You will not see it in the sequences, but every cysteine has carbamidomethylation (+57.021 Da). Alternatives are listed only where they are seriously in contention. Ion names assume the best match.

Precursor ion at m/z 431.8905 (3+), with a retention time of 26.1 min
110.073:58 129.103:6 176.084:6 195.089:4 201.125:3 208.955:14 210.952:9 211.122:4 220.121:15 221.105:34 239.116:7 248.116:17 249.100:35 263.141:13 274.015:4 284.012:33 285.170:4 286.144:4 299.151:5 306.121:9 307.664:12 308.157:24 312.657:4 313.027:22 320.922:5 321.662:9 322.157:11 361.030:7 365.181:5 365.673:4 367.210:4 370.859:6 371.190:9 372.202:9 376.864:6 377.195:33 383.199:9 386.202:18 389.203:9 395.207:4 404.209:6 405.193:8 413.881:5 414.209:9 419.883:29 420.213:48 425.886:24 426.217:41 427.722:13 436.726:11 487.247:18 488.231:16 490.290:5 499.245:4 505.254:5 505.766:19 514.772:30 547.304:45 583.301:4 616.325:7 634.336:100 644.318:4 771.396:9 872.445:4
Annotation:
ion	m/z
imm(H)	110.073
int(HG)	195.089
int(VT)	201.125
int(TH-CO)	211.122
int(TH-H2O)	221.105
int(TH)	239.116
b2-H2O	248.116
b2-NH3	249.100
y2	263.141
int(GAR)	285.170
b3-NH3	306.121
b6-H2O^2	321.662
b6-NH3^2	322.157
b7-H2O^2	365.181
b7-NH3^2	365.673
int(SGAR)	372.202
y7-H2O^2	377.195
y7^2	386.202
y11^3	389.203
int(HGVT)	395.207
b4-H2O	404.209
b4-NH3	405.193
parent-H2O^3	425.886
parent-NH3^3	426.217
y8-H2O^2	427.722
y8^2	436.726
b5-H2O	505.254
y10-H2O^2	505.766
y10^2	514.772
y5	547.304
y11^2	583.301
y6-H2O	616.325
y6	634.336
y7	771.396
y8	872.445
Possible sequences: {"QHGVTHSGARPF": "almost certain"}
PTMs: none; Chemical formula: C56H84N20O16; Calculated monoisotopic mass: 1292.6374 Da; Precursor mass error: +9.5 ppm; Explained intensity: 64%; Precursor neutral mass: 1292.650 Da; Stretches of unproven order: G3-V4, G8-R10, P11-F12

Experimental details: Species of origin: Homo sapiens. The experiment used HCD for fragmentation.